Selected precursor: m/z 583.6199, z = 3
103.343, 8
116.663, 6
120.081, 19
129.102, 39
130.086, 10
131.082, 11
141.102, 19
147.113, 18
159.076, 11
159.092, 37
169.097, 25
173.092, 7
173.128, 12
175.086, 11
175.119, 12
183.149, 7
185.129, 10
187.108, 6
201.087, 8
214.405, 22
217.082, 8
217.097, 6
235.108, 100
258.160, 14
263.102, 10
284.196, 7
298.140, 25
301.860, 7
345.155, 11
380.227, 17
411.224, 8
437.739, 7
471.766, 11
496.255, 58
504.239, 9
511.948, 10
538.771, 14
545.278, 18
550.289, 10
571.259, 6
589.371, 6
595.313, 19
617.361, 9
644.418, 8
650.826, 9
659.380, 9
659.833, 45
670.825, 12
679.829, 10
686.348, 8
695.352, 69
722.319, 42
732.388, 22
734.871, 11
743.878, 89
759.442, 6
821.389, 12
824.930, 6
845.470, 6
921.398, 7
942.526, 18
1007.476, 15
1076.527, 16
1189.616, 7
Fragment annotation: y1 +K = 147.113, y6 = 644.418, y7 +D = 759.442, y7²⁺ = 380.227, y8²⁺ +D = 437.739, y10 +SD = 1076.527, y10²⁺ = 538.771, y11 +I = 1189.616, y11²⁺ = 595.313, y12²⁺ +E = 659.833, y13²⁺ +A = 695.352, y14²⁺ +P = 743.878, y14³⁺ = 496.255, y15³⁺ +F = 545.278, b2 +DF = 263.102, y1-H2O = 129.102, y1-NH3 = 130.086, y12-H2O²⁺ = 650.826, y13-H2O²⁺ = 686.348, y14-H2O²⁺ = 734.871, b13-NH3²⁺ = 722.319, a2 = 235.108, internal PA-CO = 141.102, internal PA = 169.097, internal AE-CO = 173.092, internal AE = 201.087, internal PAE = 298.140, internal PAEI = 411.224, F immonium = 120.081
Best match: DFPAEISDDDRKAAAK (confidence 99%)
PTMs: none | Theoretical neutral mass: 1747.8377 Da | Precursor mass error: +0.1 ppm | Matched intensity: 66% | Bonds covered: 10 of 15 | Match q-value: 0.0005 | Source protein: Uncharacterized protein (AWC38_SpisGene4534, A0A2B4SQ90) | Protein positions: 228-243 | Protein's organism: Stylophora pistillata

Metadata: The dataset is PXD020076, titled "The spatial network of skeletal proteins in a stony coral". The sample material stems from Stylophora pistillata. Experimental condition: material: skeleton (cleaned skeletal powder); treatment: BS3 cross-linking; extract: EDTA-soluble skeletal organic matrix. Proteolytic enzyme: trypsin. For these measurements the instrument was Q Exactive HF.